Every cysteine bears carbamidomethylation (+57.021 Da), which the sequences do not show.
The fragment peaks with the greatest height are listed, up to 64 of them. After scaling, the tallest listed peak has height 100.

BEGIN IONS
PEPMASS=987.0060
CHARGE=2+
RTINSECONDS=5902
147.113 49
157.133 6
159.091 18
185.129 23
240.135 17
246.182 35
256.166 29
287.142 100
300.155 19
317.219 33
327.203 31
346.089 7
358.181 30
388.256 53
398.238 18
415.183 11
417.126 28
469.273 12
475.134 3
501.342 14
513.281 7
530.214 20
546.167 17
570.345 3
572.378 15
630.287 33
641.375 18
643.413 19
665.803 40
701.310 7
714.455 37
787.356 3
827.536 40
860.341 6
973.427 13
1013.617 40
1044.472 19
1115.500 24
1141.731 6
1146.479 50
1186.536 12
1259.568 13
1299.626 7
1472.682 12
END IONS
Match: (ac)-MIADDDEKWLAAAIAAVK - confident
Elemental formula: C88H141N21O28S
Calculated monoisotopic mass: 1971.9976 Da
Precursor error: -0.1 ppm
Matched intensity: 79%
Observed mass: 1971.997 Da
Identified fragments: {"147.113": "y1", "157.133": "internal-IA-CO", "159.091": "imm W", "185.129": "internal-IA", "246.182": "y2", "256.166": "internal-LAA", "287.142": "b2", "300.155": "internal-IAD", "317.219": "y3", "327.203": "internal-LAAA", "346.089": "internal-DDD", "358.181": "b3", "388.256": "y4", "415.183": "internal-IADD", "417.126": "internal-ADDD", "475.134": "internal-DDDE", "501.342": "y5", "572.378": "y6", "630.287": "b10++", "643.413": "y7", "665.803": "b11++", "714.455": "y8", "827.536": "y9", "1013.617": "y10", "1146.479": "b9", "1259.568": "b10", "1472.682": "b13"}

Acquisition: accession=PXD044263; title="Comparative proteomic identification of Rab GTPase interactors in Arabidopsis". Species of origin: Arabidopsis thaliana. Sample details: strain: Col-0; material: roots; treatment: naphthyl acetic acid; dose: 5 µM; time: 3 days after treatment (17 days growth); medium: 0.3x Murashige and Skoog, 1% sucrose, liquid; extract: anti-GFP co-immunoprecipitation of crosslinked microsomes. The proteins were cleaved with trypsin. MS/MS acquired on Q Exactive.